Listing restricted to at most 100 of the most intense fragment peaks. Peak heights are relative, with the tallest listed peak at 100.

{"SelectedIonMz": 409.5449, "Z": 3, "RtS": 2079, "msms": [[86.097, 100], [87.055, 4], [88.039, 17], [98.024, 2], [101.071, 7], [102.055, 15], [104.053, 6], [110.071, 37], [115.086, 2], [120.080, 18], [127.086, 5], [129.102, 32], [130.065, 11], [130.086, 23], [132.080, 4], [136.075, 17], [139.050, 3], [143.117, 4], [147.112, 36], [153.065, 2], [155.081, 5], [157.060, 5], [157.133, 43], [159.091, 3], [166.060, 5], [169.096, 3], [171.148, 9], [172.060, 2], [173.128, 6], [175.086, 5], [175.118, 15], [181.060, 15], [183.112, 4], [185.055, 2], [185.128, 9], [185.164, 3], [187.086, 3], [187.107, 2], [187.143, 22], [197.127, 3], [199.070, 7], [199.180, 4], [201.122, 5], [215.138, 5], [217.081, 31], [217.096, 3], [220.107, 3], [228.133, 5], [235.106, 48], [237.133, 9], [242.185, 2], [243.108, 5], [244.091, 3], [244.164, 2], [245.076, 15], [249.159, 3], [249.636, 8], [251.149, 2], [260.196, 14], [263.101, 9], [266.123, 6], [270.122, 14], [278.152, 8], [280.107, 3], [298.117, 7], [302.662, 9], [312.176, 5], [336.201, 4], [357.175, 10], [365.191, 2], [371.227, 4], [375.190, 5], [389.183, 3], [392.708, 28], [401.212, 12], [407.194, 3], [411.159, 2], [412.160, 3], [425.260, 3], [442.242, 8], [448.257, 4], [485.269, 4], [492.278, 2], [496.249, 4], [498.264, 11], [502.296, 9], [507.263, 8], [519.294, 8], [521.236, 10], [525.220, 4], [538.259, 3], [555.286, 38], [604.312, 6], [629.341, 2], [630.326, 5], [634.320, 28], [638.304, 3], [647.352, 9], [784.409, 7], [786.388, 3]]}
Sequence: DEVVHQAGMLK
Assignment confidence: 0.99
Modifications: none
Matched intensity: 41%
Backbone bonds with an ion: 8 of 10
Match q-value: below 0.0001
Protein: Arp2/3 complex 34 kDa subunit (ARPC2, A0A671WW86)
Peak assignments:
| m/z | ion |
|---|---|
| 86.097 | imm. L/I |
| 88.039 | a1 |
| 101.071 | imm. Q |
| 102.055 | imm. E |
| 104.053 | imm. M |
| 110.071 | imm. H |
| 129.102 | y1-H2O |
| 130.086 | y1-NH3 |
| 147.112 | y1 |
| 217.081 | a2 |
| 242.185 | y2-H2O |
| 245.076 | b2 |
| 260.196 | y2 |
| 336.201 | int VVH |
| 365.191 | int VHQ |
| 392.708 | y7++ |
| 442.242 | y8++ |
| 448.257 | y4 |
| 519.294 | y5 |
| 630.326 | y6-NH3 |
| 647.352 | y6 |
| 784.409 | y7 |

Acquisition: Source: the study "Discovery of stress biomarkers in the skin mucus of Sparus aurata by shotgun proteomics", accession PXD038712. Sample from Sparus aurata. Conditions of this sample: material: skin mucus; treatment: hypoxia. Enzyme used for proteolysis: trypsin. Run on Q Exactive.